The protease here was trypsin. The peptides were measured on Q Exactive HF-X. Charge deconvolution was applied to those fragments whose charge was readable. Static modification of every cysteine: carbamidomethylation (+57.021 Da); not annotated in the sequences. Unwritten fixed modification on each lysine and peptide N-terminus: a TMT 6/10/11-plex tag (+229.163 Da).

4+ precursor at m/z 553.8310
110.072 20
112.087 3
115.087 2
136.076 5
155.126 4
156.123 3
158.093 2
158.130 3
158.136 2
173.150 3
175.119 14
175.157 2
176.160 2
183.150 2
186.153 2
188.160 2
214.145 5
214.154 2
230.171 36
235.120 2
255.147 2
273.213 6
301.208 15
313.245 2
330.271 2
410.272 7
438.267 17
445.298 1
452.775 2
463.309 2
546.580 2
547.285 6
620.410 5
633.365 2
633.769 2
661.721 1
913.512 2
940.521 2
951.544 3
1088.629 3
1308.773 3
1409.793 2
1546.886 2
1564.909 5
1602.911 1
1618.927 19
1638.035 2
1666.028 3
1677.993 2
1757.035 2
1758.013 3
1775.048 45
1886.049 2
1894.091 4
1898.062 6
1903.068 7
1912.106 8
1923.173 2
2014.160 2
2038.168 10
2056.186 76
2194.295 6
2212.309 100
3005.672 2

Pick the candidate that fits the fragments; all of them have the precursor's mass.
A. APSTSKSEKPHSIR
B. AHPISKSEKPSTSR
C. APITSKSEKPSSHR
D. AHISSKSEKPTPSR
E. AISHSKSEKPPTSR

B.

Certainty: 99%
Peak identities: 110.072 imm. H | 112.087 imm. R-17 | 158.093 y1-17 | 175.119 y1 | 230.171 tag ion | 273.213 a1 | 301.208 b1 | 410.272 a2 | 438.267 b2 | 452.775 y6(2+) | 547.285 y5 | 1308.773 b8 | 1546.886 y10-18 | 1564.909 y10 | 1638.035 a9 | 1666.028 b9 | 1677.993 y11 | 1757.035 y12-18 | 1758.013 y12-17 | 1775.048 y12 | 1894.091 y13-18 | 1912.106 y13 | 2212.309 precursor